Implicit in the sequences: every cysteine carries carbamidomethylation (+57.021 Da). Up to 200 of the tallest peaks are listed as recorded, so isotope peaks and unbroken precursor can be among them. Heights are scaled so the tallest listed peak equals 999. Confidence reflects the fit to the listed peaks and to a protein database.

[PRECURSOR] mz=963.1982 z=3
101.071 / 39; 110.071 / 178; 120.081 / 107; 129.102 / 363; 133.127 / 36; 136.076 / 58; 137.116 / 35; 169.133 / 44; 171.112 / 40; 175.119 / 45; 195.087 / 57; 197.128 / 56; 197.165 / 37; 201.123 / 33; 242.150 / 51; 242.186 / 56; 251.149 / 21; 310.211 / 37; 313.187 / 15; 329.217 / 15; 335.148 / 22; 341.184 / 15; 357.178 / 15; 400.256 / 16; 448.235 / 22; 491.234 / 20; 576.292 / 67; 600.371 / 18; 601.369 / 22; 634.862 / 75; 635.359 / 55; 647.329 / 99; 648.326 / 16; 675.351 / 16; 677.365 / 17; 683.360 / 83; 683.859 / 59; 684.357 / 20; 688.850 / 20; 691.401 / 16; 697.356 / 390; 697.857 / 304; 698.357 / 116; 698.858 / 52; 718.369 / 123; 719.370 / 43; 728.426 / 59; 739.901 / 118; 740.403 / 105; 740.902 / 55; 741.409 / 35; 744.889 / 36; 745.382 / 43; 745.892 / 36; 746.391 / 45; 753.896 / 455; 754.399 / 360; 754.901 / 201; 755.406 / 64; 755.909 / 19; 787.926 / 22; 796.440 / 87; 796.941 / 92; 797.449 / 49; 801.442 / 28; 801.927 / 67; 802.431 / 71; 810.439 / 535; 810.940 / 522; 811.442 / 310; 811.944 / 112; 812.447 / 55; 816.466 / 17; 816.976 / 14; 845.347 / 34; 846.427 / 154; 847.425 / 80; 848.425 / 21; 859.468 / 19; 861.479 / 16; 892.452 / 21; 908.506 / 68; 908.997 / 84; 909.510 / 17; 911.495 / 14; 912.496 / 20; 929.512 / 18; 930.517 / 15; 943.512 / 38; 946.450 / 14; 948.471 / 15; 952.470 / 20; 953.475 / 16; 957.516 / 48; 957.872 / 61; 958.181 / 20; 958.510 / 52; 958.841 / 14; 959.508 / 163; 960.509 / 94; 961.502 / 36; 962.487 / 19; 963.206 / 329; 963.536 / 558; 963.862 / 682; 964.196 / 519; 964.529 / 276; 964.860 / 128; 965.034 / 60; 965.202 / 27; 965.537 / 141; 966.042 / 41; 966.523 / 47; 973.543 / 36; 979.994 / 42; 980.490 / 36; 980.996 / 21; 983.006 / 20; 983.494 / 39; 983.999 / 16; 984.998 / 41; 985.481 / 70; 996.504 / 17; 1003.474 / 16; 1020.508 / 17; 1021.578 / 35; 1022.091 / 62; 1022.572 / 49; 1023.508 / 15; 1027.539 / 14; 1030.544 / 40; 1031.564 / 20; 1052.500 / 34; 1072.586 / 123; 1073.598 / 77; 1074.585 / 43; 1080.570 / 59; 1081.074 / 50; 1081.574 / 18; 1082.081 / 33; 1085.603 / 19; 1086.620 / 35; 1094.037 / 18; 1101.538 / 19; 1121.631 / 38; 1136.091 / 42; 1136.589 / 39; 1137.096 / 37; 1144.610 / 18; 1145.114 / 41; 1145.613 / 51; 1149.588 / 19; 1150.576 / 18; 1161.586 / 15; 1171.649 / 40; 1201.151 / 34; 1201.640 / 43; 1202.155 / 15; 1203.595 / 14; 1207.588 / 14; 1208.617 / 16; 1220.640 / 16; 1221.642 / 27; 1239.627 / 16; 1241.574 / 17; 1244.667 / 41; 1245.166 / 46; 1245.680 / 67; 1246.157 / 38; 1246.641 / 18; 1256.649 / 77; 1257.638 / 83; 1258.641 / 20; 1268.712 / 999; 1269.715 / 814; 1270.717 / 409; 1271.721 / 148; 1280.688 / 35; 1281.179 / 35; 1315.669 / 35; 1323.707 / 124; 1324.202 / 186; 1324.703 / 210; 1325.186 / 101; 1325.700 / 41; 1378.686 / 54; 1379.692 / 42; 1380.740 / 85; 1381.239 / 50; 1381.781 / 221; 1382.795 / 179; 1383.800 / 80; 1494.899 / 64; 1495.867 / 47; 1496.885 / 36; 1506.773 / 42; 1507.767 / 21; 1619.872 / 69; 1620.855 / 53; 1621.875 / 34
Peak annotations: 101.071 (Q immonium) | 110.071 (H immonium) | 169.133 (internal PV-CO) | 175.119 (y1) | 197.128 (internal PV) | 201.123 (internal IS) | 242.150 (internal LQ) | 242.186 (b2) | 251.149 (internal HL) | 310.211 (internal LPV) | 313.187 (internal IQA) | 329.217 (b3) | 335.148 (y2) | 400.256 (b4) | 448.235 (y3) | 576.292 (y4) | 600.371 (b6) | 634.862 (y11++) | 635.359 (y11++ iso1) | 647.329 (y5) | 648.326 (y5 iso1) | 688.850 (b13-NH3++) | 691.401 (y12++) | 697.356 (b13++) | 697.857 (b13++ iso1) | 698.357 (b13++ iso2) | 698.858 (b13++ iso3) | 718.369 (y6) | 719.370 (y6 iso1) | 728.426 (b7) | 744.889 (b14-H2O++) | 745.382 (b14-NH3++) | 753.896 (b14++) | 754.399 (b14++ iso1) | 754.901 (b14++ iso2) | 755.406 (b14++ iso3) | 801.442 (b15-H2O++) | 801.927 (b15-NH3++) | 802.431 (b15-NH3++ iso1) | 810.439 (b15++) | 810.940 (b15++ iso1) | 811.442 (b15++ iso2) | 811.944 (b15++ iso3) | 816.466 (y14++) | 846.427 (y7) | 847.425 (y7 iso1) | 848.425 (y7 iso2) | 908.506 (b17++) | 929.512 (y16++) | 943.512 (b9) | 957.516 (prec-NH3+++) | 959.508 (y8) | 960.509 (y8 iso1) | 1021.578 (b19++) | 1030.544 (b10) | 1072.586 (y9) | 1073.598 (y9 iso1) | 1080.570 (y19++) | 1081.074 (y19++ iso1) | 1081.574 (y19++ iso2) | 1082.081 (y19++ iso3) | 1085.603 (b20++) | 1136.091 (y20-NH3++) | 1136.589 (y20-NH3++ iso1) | 1137.096 (y20-NH3++ iso2) | 1144.610 (y20++) | 1145.114 (y20++ iso1) | 1145.613 (y20++ iso2) | 1171.649 (y10) | 1201.151 (y21++) | 1239.627 (b12-NH3) | 1244.667 (y22++) | 1245.166 (y22++ iso1) | 1256.649 (b12) | 1268.712 (y11) | 1269.715 (y11 iso1) | 1270.717 (y11 iso2) | 1271.721 (y11 iso3) | 1323.707 (y24++) | 1324.202 (y24++ iso1) | 1324.703 (y24++ iso2) | 1381.781 (y12) | 1382.795 (y12 iso1) | 1383.800 (y12 iso2) | 1494.899 (y13) | 1506.773 (b14) | 1507.767 (b14 iso1) | 1619.872 (b15)
Proposed peptide: KISASLQSQSPEHLLPVLIQAAQLCR (confidence 99%)
Modified residues: only the fixed ones | Calculated mass: 2886.5749 Da | Explained intensity: 60% | Bond coverage: 22 of 25 | Protein match: Signal recognition particle subunit SRP72 (SRP72, O76094) | Position in protein: 325-350 | Taxon: Homo sapiens | Precursor neutral mass: 2886.573 Da | Order taken from the database: K1-I2, S8-Q9, P11-E12

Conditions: Species of origin: Homo sapiens. Sample details: extract: whole proteome; method: triplex SILAC (light/medium/heavy), basic reversed-phase fractionation, Q Exactive; silac mix: light lenalidomide 1 uM, medium lenalidomide 10 uM, heavy DMSO; fraction: 08. Digested with trypsin. The technique used to fragment the peptides was HCD.